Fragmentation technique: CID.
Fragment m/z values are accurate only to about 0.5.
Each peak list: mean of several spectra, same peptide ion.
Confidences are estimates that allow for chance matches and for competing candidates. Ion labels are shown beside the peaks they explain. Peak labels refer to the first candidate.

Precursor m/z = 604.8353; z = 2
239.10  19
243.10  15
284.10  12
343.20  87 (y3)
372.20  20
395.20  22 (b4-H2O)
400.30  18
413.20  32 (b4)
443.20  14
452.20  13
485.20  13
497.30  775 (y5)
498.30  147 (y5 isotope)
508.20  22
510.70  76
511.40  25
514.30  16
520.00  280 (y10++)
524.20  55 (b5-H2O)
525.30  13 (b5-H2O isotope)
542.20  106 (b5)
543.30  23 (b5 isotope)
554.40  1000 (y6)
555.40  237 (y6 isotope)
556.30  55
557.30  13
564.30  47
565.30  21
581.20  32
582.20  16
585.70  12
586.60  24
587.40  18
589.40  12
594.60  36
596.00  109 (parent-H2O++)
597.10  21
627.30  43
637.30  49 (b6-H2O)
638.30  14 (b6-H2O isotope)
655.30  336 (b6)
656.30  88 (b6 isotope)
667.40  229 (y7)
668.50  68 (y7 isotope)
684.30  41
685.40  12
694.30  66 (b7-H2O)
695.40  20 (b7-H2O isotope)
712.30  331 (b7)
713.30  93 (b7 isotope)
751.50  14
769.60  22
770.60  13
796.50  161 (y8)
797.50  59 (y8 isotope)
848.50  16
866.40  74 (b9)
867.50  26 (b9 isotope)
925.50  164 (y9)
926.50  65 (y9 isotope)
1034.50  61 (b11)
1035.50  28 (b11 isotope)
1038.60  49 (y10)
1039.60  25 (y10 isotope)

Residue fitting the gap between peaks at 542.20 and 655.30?
gap=113.10; residue=leucine or isoleucine (L/I); residue mass=113.08

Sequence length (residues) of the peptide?
It contains 12 residues.

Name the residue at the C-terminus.
Arginine [R].

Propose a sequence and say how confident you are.
VAIEELGPGPAR, very strong, 99%